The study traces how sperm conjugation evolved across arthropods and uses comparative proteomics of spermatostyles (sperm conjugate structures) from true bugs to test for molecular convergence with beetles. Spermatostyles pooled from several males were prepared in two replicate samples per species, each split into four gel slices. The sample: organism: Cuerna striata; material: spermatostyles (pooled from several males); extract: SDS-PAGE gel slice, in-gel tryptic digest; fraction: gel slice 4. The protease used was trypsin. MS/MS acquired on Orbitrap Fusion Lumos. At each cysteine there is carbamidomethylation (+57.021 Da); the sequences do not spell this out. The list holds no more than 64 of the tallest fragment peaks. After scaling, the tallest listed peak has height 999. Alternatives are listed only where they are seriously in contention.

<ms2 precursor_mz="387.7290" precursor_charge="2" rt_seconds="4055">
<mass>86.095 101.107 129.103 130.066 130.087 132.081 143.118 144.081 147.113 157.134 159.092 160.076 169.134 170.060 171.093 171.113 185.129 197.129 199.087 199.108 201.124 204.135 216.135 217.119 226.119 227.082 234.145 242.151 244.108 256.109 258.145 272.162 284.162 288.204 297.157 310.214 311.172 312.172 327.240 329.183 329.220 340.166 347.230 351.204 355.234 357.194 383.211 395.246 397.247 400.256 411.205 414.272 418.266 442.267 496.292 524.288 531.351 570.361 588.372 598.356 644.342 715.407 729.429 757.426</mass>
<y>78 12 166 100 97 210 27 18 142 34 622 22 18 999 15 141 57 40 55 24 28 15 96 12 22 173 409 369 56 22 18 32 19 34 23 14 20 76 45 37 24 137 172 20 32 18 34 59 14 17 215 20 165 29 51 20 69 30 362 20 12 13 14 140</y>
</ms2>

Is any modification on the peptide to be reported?
None.

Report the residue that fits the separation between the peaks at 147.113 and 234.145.
The gap is 87.032, which matches serine (S), residue mass 87.032.

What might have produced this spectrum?
WGLALSK
P(correct): 99%

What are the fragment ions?
147.113,y1
234.145,y2
347.230,y3
418.266,y4
531.351,y5
588.372,y6
244.108,b2
357.194,b3
129.103,y1-H2O
130.087,y1-NH3
216.135,y2-H2O
217.119,y2-NH3
329.220,y3-H2O
400.256,y4-H2O
201.124,y4-NH3++
570.361,y6-H2O
242.151,int. GLA
272.162,int. ALS
355.234,int. GLAL
86.095,imm(L/I)
101.107,imm(K)
159.092,imm(W)

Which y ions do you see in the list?
y1, y2, y3, y4, y5 and y6.

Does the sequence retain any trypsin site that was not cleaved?
Missed sites: 0.

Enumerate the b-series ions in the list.
b2 and b3.